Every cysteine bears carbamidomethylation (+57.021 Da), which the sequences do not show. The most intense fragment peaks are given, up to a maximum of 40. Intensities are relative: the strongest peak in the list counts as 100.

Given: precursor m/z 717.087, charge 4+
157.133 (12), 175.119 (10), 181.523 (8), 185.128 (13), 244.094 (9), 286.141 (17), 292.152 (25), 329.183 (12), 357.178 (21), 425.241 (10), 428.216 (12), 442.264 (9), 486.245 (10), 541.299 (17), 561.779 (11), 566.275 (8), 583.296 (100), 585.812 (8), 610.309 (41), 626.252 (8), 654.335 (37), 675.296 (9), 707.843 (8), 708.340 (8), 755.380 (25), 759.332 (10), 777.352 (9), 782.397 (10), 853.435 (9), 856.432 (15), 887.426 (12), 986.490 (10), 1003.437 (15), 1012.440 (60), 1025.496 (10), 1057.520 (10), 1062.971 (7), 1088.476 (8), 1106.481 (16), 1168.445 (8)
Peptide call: IGDALALSTPGNSDHAGSSEETTAPSSHR
Estimated confidence: very likely
Not ruled out: none close
Formula: C116H185N37O48 | Calculated monoisotopic mass: 2864.3173 Da | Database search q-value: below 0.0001 | Protein: Uncharacterized protein (TGME49_225230, S8GF15) | Organism: Toxoplasma gondii | Observed mass: 2864.319 Da | Residues the ladder does not order: I1-D3, L5-A6, P10-D14, H15-E21, S26-H28
Fragment assignments:
157.133 12 int. AL-CO
175.119 10 y_1
181.523 8 unassigned
185.128 13 int. AL
244.094 9 int. GDA
286.141 17 b_3
292.152 25 y_5^2
329.183 12 a_4
357.178 21 b_4
425.241 10 unassigned
428.216 12 unassigned
442.264 9 unassigned
486.245 10 y_4
541.299 17 b_6
561.779 11 unassigned
566.275 8 y_5-NH3
583.296 100 y_5
585.812 8 unassigned
610.309 41 unassigned
626.252 8 unassigned
654.335 37 y_6
675.296 9 y_20^3
707.843 8 unassigned
708.340 8 unassigned
755.380 25 y_7
759.332 10 unassigned
777.352 9 y_15^2
782.397 10 unassigned
853.435 9 unassigned
856.432 15 y_8
887.426 12 unassigned
986.490 10 unassigned
1003.437 15 y_20-H2O^2
1012.440 60 y_20^2
1025.496 10 unassigned
1057.520 10 unassigned
1062.971 7 y_21^2
1088.476 8 unassigned
1106.481 16 y_22^2
1168.445 8 unassigned

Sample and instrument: Organism(s): Toxoplasma gondii ME49. Conditions of this sample: strain: ME49; extract: in-gel tryptic digest. Protein cleavage by trypsin. The spectra were recorded on Orbitrap Eclipse.